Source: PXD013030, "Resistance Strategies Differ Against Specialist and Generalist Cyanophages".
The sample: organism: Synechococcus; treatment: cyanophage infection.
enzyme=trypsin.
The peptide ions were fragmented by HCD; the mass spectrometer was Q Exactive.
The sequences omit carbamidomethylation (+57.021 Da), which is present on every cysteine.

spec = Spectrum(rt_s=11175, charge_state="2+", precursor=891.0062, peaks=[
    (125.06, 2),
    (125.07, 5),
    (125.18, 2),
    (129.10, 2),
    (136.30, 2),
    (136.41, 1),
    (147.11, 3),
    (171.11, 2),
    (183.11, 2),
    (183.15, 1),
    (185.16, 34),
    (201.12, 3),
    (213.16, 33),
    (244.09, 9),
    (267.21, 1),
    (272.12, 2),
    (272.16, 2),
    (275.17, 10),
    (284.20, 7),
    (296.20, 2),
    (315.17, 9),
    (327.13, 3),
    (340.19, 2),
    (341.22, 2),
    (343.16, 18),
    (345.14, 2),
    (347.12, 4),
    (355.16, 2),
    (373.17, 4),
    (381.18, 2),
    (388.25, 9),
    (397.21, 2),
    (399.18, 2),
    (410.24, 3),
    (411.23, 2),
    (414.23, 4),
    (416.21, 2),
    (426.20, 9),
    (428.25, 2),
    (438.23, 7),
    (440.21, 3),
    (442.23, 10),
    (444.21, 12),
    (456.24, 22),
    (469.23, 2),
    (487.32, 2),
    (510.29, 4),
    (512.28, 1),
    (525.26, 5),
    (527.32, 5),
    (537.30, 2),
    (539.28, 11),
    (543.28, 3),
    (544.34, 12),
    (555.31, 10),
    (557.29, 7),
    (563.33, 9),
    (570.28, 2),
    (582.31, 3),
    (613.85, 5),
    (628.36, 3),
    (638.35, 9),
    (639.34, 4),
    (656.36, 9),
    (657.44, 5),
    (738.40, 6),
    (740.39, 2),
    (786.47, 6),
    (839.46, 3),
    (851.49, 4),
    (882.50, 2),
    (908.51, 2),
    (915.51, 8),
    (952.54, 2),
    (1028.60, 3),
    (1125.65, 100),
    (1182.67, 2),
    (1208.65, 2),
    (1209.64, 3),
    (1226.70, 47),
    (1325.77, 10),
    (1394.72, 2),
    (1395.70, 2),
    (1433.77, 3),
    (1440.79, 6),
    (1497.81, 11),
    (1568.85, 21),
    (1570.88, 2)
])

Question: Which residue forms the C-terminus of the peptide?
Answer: K (lysine).

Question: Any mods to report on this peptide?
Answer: None.

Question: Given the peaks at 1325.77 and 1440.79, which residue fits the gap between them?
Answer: Spacing 115.02 -> aspartate (D), residue mass 115.03.

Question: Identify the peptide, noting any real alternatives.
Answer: IVAGDVTPIEEIGVIGAK
How sure: secure, 99%
Competing matches: none

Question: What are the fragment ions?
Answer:
147.11,y1
275.17,y3
388.25,y4
487.32,y5
544.34,y6
786.47,y8
915.51,y9
1028.60,y10
1125.65,y11
563.33,y11 2+
1226.70,y12
613.85,y12 2+
1325.77,y13
1440.79,y14
1497.81,y15
1568.85,y16
213.16,b2
284.20,b3
341.22,b4
456.24,b5
555.31,b6
656.36,b7
129.10,y1-H2O
201.12,y2-NH3
527.32,y6-NH3
438.23,b5-H2O
537.30,b6-H2O
638.35,b7-H2O
185.16,a2
428.25,a5
628.36,a7
882.50,precursor-NH3 2+
171.11,internal VA
244.09,internal AGD
272.12,internal GDV
340.19,internal PIE
343.16,internal VAGD
373.17,internal GDVT
469.23,internal PIEE
582.31,internal PIEEI

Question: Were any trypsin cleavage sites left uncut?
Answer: There are none.

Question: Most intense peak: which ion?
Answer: m/z 1125.65: y11, the last 11 residues (PIEEIGVIGAK), charge 1+.

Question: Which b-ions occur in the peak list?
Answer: b2, b3, b4, b5, b6 and b7.

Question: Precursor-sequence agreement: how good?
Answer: The theoretical value, m/z 891.0064, yields a relative error of -0.2 ppm.